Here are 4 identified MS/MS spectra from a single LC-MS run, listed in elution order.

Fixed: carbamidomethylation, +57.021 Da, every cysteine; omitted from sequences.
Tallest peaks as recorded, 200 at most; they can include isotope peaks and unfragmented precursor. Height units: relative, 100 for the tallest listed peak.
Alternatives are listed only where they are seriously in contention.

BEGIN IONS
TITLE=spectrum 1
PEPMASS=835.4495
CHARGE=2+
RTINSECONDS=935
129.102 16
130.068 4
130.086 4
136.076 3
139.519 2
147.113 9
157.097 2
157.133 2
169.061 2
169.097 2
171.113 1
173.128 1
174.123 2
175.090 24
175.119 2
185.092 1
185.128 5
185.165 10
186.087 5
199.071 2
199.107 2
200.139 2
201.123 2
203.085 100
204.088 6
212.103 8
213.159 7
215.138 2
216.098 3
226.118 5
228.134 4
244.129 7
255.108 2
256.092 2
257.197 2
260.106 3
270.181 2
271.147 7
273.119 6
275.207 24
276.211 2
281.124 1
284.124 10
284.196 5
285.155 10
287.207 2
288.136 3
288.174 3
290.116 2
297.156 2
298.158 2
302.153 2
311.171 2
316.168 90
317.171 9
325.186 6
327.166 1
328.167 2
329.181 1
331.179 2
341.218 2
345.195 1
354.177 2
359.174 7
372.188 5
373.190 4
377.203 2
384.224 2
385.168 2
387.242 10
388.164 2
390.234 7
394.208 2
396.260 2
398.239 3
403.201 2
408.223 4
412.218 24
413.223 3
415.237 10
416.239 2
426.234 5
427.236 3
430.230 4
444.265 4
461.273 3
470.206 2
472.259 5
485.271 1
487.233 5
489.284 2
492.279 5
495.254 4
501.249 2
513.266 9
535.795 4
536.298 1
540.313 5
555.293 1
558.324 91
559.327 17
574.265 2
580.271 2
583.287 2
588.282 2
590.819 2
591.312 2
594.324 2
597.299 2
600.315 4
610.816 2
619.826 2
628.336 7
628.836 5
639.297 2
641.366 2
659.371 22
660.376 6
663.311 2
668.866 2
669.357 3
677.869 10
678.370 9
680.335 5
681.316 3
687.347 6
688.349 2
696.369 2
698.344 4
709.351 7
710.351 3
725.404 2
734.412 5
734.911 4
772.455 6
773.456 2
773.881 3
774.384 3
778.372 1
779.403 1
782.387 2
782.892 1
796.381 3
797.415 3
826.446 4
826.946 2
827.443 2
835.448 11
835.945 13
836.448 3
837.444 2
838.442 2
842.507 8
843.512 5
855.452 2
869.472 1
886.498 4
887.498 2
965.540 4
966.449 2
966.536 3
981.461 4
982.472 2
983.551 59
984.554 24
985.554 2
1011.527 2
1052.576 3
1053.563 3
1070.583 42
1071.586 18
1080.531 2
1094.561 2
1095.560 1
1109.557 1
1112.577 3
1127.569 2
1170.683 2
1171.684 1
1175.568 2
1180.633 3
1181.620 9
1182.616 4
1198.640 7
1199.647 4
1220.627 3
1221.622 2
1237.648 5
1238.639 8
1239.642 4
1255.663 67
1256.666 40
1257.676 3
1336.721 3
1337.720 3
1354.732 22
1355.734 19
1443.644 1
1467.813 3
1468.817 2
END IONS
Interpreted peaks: 147.11 y1, 275.21 y2, 390.23 y3, 461.27 y4, 558.32 y5, 659.37 y6, 772.46 y7, 886.50 y8, 983.55 y9, 492.28 y9(2+), 1070.58 y10, 535.80 y10(2+), 1198.64 y11, 1255.66 y12, 628.34 y12(2+), 1354.73 y13, 677.87 y13(2+), 1467.81 y14, 734.41 y14(2+), 203.09 b2, 316.17 b3, 415.24 b4, 472.26 b5, 600.32 b6, 687.35 b7, 1011.53 b10, 1112.58 b11, 129.10 y1-H2O, 130.09 y1-NH3, 257.20 y2-H2O, 540.31 y5-H2O, 641.37 y6-H2O, 869.47 y8-NH3, 965.54 y9-H2O, 1052.58 y10-H2O, 1053.56 y10-NH3, 1180.63 y11-H2O, 1181.62 y11-NH3, 590.82 y11-H2O(2+), 591.31 y11-NH3(2+), 1237.65 y12-H2O, 1238.64 y12-NH3, 619.83 y12-NH3(2+), 1336.72 y13-H2O, 668.87 y13-H2O(2+), 669.36 y13-NH3(2+), 725.40 y14-H2O(2+), 298.16 b3-H2O, 583.29 b6-NH3, 1094.56 b11-H2O, 175.09 a2, 288.17 a3, 387.24 a4, 444.27 a5, 826.45 precursor-H2O(2+), 835.45 precursor(2+), 157.10 int. VG, 157.13 int. AI-CO, 169.10 int. PA, 171.11 int. TP-CO, 185.09 int. SP, 185.13 int. AI, 185.17 int. IV-CO, 186.09 int. GQ, 199.11 int. TP, 200.14 int. NL-CO, 212.10 int. PN, 213.16 int. IV, 215.14 int. LT, 216.10 int. QS, 228.13 int. NL, 244.13 int. DK, 255.11 int. GQS-H2O, 270.18 int. IVG, 273.12 int. GQS, 284.12 int. PAD, 284.20 int. AIV, 285.16 int. VGQ, 311.17 int. NLT-H2O, 325.19 int. PNL, 329.18 int. NLT, 341.22 int. AIVG, 372.19 int. VGQS, 385.17 int. TPAD, 398.24 int. IVGQ, 412.22 int. SPNL, 426.23 int. PNLT, 594.32 int. PNLTPA, 204.09 b2 13C, 276.21 y2 13C, 317.17 b3 13C, 413.22 int. SPNL 13C, 416.24 b4 13C, 427.24 int. PNLT 13C, 536.30 y10(2+) 13C, 559.33 y5 13C, 628.84 y12(2+) 13C, 660.38 y6 13C, 678.37 y13(2+) 13C, 688.35 b7 13C, 734.91 y14(2+) 13C, 773.46 y7 13C, 826.95 precursor-H2O(2+) 13C, 827.44 precursor-H2O(2+) 13C2, 835.95 precursor(2+) 13C, 836.45 precursor(2+) 13C2, 887.50 y8 13C, 966.54 y9-H2O 13C, 984.55 y9 13C, 985.55 y9 13C2, 1071.59 y10 13C, 1095.56 b11-H2O 13C, 1182.62 y11-NH3 13C, 1199.65 y11 13C, 1239.64 y12-NH3 13C, 1256.67 y12 13C, 1257.68 y12 13C2, 1337.72 y13-H2O 13C, 1355.73 y13 13C, 1468.82 y14 13C
Matches:
* MAIVGQSPNLTPADKK | 0.99
Monoisotopic mass: 1668.8869 Da
Intensity explained: 84%

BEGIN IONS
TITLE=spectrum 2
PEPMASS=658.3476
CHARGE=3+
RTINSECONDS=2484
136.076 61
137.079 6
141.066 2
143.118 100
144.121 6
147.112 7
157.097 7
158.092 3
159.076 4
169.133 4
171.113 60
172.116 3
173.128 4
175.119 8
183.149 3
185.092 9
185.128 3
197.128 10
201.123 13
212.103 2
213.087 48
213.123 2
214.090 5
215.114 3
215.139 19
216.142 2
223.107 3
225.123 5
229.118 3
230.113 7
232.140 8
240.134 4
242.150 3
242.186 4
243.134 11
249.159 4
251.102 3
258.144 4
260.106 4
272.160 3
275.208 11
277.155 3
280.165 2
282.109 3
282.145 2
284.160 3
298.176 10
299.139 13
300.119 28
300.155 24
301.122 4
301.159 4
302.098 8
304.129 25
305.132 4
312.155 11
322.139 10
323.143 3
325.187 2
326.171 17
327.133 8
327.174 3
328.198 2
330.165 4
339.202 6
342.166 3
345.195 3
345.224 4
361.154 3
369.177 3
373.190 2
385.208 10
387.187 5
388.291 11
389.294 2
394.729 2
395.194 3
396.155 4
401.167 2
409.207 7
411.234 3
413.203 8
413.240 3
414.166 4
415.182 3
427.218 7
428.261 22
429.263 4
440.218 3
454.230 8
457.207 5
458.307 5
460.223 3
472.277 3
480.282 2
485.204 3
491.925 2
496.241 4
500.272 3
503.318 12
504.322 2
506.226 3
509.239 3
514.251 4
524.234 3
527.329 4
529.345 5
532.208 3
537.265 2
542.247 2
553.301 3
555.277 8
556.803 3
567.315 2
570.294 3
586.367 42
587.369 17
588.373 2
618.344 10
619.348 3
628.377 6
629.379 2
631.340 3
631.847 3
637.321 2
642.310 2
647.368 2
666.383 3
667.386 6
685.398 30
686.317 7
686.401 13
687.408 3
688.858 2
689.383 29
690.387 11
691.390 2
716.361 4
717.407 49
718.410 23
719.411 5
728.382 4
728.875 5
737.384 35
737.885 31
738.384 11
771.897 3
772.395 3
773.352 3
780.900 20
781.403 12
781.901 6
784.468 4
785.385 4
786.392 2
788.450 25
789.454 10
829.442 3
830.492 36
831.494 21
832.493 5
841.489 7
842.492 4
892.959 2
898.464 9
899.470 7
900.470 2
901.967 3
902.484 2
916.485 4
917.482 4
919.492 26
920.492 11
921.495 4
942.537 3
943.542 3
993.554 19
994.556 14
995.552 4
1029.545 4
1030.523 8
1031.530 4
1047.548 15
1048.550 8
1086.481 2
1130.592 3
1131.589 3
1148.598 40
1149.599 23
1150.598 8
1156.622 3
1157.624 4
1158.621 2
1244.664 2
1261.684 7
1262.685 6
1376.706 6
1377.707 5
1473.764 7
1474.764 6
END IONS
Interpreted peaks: 147.11 y1, 275.21 y2, 388.29 y3, 503.32 y4, 618.34 y5, 689.38 y6, 345.20 y6(2+), 788.45 y7, 394.73 y7(2+), 919.49 y8, 1047.55 y9, 1148.60 y10, 1261.68 y11, 631.34 y11(2+), 1376.71 y12, 688.86 y12(2+), 1473.76 y13, 737.38 y13(2+), 780.90 y14(2+), 901.97 y16(2+), 171.11 b2, 300.16 b3, 413.24 b4, 500.27 b5, 1029.55 y9-H2O, 1030.52 y9-NH3, 1130.59 y10-H2O, 1244.66 y11-NH3, 728.38 y13-H2O(2+), 728.88 y13-NH3(2+), 771.90 y14-H2O(2+), 892.96 y16-H2O(2+), 282.15 b3-H2O, 143.12 a2, 272.16 a3, 472.28 a5, 280.17 int. LSP-H2O, 282.11 int. SPD-H2O, 298.18 int. LSP, 300.12 int. SPD, 302.10 int. ADD, 312.16 int. ELS-H2O, 326.17 int. PDI, 330.17 int. ELS, 361.15 int. TQM, 401.17 int. VADD, 413.20 int. LSPD, 415.18 int. ADDL, 427.22 int. ELSP, 460.22 int. TQMV, 555.28 int. PDITQ, 686.32 int. PDITQM, 144.12 a2 13C, 172.12 b2 13C, 301.12 int. SPD 13C, 301.16 b3 13C, 327.17 int. PDI 13C, 389.29 y3 13C, 504.32 y4 13C, 619.35 y5 13C, 631.85 y11(2+) 13C, 690.39 y6 13C, 691.39 y6 13C2, 737.89 y13(2+) 13C, 738.38 y13(2+) 13C2, 772.40 y14-H2O(2+) 13C, 781.40 y14(2+) 13C, 781.90 y14(2+) 13C2, 789.45 y7 13C, 920.49 y8 13C, 921.50 y8 13C2, 1031.53 y9-NH3 13C, 1048.55 y9 13C, 1131.59 y10-H2O 13C, 1149.60 y10 13C, 1150.60 y10 13C2, 1262.69 y11 13C, 1377.71 y12 13C, 1474.76 y13 13C
Matches:
* GLELSPDITQMVADDLKK | 0.99
Monoisotopic mass: 1972.0187 Da
Intensity explained: 48%
Looks chimeric with: IPIQDVYSITGVGTVPVGR [z=3] - 175.12 y1, 232.14 y2, 428.26 y4, 527.33 y5, 567.32 b5, 628.38 y6, 666.38 b6, 685.40 y7, 784.47 y8, 829.44 b7, 841.49 y9, 942.54 y10

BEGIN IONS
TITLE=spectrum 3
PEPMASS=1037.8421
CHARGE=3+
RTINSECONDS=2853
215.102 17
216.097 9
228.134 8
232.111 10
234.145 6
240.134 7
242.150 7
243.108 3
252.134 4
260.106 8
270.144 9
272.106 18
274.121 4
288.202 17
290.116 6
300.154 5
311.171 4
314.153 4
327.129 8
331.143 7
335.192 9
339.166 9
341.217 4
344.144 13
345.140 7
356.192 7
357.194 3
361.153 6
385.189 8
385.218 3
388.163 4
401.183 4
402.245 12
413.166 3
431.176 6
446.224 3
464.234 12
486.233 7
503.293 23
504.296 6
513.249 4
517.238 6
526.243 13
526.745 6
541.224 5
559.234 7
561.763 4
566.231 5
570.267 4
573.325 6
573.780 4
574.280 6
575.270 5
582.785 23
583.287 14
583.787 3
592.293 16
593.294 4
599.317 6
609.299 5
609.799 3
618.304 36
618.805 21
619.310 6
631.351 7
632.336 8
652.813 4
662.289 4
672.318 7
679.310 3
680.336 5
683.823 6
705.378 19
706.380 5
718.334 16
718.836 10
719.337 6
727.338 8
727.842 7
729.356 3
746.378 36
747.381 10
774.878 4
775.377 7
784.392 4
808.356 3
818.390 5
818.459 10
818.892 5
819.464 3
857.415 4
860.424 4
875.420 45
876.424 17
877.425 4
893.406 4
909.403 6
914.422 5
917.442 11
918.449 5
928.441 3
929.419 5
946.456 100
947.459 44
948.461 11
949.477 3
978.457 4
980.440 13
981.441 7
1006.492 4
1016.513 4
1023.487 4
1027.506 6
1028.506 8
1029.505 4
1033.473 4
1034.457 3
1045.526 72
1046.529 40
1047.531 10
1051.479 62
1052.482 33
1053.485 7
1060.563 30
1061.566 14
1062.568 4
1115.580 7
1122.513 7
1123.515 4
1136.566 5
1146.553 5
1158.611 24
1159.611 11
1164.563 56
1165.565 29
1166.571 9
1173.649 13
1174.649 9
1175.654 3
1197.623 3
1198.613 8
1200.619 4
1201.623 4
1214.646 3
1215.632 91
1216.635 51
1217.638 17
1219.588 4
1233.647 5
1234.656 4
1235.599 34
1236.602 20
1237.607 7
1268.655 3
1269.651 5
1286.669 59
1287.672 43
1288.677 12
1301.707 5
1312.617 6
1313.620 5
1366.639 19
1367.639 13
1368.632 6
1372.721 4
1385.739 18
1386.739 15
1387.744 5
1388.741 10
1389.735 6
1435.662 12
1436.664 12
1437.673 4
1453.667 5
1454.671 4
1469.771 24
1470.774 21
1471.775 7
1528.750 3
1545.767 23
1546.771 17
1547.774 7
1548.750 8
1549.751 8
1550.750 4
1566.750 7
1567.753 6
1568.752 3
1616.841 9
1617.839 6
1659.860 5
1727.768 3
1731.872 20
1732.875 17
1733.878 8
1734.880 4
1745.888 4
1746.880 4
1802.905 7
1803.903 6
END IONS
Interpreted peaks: 288.20 y2, 402.25 y3, 503.29 y4, 632.34 y5, 746.38 y6, 875.42 y7, 946.46 y8, 1045.53 y9, 1158.61 y10, 1215.63 y11, 1286.67 y12, 1385.74 y13, 1545.77 y14, 1745.89 y16, 680.34 b7, 909.40 b9, 980.44 b10, 1051.48 b11, 526.24 b11(2+), 1164.56 b12, 582.79 b12(2+), 1235.60 b13, 618.30 b13(2+), 1366.64 b14, 683.82 b14(2+), 1453.67 b15, 727.34 b15(2+), 1566.75 b16, 385.22 y3-NH3, 729.36 y6-NH3, 857.42 y7-H2O, 928.44 y8-H2O, 1027.51 y9-H2O, 1028.51 y9-NH3, 1197.62 y11-H2O, 1198.61 y11-NH3, 599.32 y11-H2O(2+), 1268.66 y12-H2O, 1269.65 y12-NH3, 1528.75 y14-NH3, 240.13 b3-H2O, 1033.47 b11-H2O, 1034.46 b11-NH3, 517.24 b11-H2O(2+), 1146.55 b12-H2O, 573.78 b12-H2O(2+), 609.30 b13-H2O(2+), 1435.66 b15-H2O, 718.33 b15-H2O(2+), 1548.75 b16-H2O, 774.88 b16-H2O(2+), 1023.49 a11, 1136.57 a12, 216.10 int. TN, 228.13 int. NI, 232.11 int. CV-CO, 242.15 int. AGL, 260.11 int. CV, 272.11 int. AMS-H2O, 274.12 int. LC, 290.12 int. AMS, 300.15 int. VAE, 327.13 int. NET-H2O, 331.14 int. CVA, 341.22 int. VAGL, 345.14 int. NET, 361.15 int. SLC, 388.16 int. CVAG, 504.30 y4 13C, 526.75 b11(2+) 13C, 583.29 b12(2+) 13C, 583.79 b12(2+) 13C2, 609.80 b13-H2O(2+) 13C, 618.81 b13(2+) 13C, 619.31 b13(2+) 13C2, 718.84 b15-H2O(2+) 13C, 719.34 b15-H2O(2+) 13C2, 727.84 b15(2+) 13C, 747.38 y6 13C, 775.38 b16-H2O(2+) 13C, 876.42 y7 13C, 877.43 y7 13C2, 947.46 y8 13C, 948.46 y8 13C2, 981.44 b10 13C, 1029.51 y9-NH3 13C, 1046.53 y9 13C, 1047.53 y9 13C2, 1052.48 b11 13C, 1053.49 b11 13C2, 1159.61 y10 13C, 1165.57 b12 13C, 1166.57 b12 13C2, 1216.64 y11 13C, 1217.64 y11 13C2, 1236.60 b13 13C, 1237.61 b13 13C2, 1287.67 y12 13C, 1288.68 y12 13C2, 1367.64 b14 13C, 1368.63 b14 13C2, 1386.74 y13 13C, 1387.74 y13 13C2, 1436.66 b15-H2O 13C, 1437.67 b15-H2O 13C2, 1454.67 b15 13C, 1546.77 y14 13C, 1547.77 y14 13C2, 1549.75 b16-H2O 13C, 1550.75 b16-H2O 13C2, 1567.75 b16 13C, 1568.75 b16 13C2, 1746.88 y16 13C
Matches:
* GTVVEGHNDAAIAMSLCVAGLVAENETNIR | 0.99
Monoisotopic mass: 3110.5125 Da
Intensity explained: 73%

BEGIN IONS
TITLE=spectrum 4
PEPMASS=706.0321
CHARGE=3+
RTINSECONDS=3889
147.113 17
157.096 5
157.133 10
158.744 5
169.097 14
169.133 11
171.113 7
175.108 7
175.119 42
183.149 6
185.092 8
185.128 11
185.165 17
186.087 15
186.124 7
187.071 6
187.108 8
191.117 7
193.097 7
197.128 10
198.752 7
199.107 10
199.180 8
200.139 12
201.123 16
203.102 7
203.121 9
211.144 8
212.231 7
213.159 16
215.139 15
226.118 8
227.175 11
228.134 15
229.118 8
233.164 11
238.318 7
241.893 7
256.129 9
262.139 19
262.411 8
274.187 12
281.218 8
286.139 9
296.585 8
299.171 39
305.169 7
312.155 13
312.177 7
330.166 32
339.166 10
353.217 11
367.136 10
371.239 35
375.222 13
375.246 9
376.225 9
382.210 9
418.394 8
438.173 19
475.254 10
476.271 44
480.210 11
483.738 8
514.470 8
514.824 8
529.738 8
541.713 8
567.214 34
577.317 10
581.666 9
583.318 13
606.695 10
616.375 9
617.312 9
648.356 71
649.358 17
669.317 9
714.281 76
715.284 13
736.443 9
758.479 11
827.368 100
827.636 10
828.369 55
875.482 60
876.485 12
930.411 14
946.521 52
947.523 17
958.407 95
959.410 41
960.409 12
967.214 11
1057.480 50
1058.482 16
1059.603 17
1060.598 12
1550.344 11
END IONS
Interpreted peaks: 147.11 y1, 262.14 y2, 375.22 y3, 476.27 y4, 577.32 y5, 648.36 y6, 875.48 y8, 946.52 y9, 1059.60 y10, 367.14 b3, 438.17 b4, 567.21 b5, 714.28 b6, 827.37 b7, 958.41 b8, 1057.48 b9, 669.32 b12-H2O(2+), 930.41 a8, 157.13 int. LA-CO, 175.11 int. TT-CO, 185.09 int. TT-H2O, 185.13 int. LA, 185.17 int. VL-CO, 186.09 int. AN, 197.13 int. TL-H2O, 200.14 int. NI-CO, 201.12 int. LD-CO, 203.10 int. TT, 213.16 int. VL, 215.14 int. TL, 228.13 int. NI, 229.12 int. LD, 299.17 int. LAN, 312.16 int. TLD-H2O, 330.17 int. TLD, 649.36 y6 13C, 715.28 b6 13C, 828.37 b7 13C, 876.49 y8 13C, 947.52 y9 13C, 959.41 b8 13C, 960.41 b8 13C2, 1058.48 b9 13C, 1060.60 y10 13C
Matches:
* DNHAEFIMVLANIATTLDK | 0.99
Monoisotopic mass: 2115.0670 Da
Intensity explained: 68%

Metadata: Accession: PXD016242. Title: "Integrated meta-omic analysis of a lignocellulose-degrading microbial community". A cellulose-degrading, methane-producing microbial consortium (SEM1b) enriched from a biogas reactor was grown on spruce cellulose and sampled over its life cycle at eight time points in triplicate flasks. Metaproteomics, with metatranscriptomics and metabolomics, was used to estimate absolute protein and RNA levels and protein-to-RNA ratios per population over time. Digestion: trypsin. Acquired on Q Exactive with HCD.